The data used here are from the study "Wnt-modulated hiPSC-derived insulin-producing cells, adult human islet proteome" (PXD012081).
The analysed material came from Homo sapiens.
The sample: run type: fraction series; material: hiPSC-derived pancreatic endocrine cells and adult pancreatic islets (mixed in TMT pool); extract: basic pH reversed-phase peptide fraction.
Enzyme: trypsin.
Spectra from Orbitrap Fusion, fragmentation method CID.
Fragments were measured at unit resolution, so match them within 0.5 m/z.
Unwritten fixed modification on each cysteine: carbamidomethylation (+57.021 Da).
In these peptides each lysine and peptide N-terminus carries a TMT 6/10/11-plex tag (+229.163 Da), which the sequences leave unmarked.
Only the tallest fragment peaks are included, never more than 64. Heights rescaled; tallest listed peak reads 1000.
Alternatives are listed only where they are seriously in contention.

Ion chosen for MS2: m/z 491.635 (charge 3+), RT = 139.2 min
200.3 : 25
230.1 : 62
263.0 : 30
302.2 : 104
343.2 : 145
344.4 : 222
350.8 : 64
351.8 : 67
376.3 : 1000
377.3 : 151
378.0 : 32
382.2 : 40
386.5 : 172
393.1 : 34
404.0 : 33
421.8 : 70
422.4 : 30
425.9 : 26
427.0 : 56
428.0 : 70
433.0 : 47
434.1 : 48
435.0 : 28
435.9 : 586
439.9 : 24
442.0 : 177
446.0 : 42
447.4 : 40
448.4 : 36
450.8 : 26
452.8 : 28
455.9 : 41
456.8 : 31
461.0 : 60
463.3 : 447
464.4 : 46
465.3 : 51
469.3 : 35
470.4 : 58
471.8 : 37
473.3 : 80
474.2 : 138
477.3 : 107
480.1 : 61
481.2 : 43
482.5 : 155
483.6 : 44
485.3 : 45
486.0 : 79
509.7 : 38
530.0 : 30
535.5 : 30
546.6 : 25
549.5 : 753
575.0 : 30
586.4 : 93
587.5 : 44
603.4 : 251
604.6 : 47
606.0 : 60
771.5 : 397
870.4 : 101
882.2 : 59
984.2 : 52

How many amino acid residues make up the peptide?
Number of residues: 9.

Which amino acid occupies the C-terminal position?
K, that is, lysine.

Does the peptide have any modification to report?
The answer is no.

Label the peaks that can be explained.
302.2 (y3++ or b3++); 351.8 (y4++); 376.3 (y1); 377.3 (y1 isotope); 386.5 (b5++); 435.9 (y6++ or b6++); 473.3 (b2-NH3); 549.5 (b8++); 586.4 (y3-NH3); 587.5 (y3-NH3 isotope); 603.4 (y3 or b3); 771.5 (b5); 870.4 (b6 or y6)

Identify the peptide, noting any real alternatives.
1) MELPAVNLK [0.98]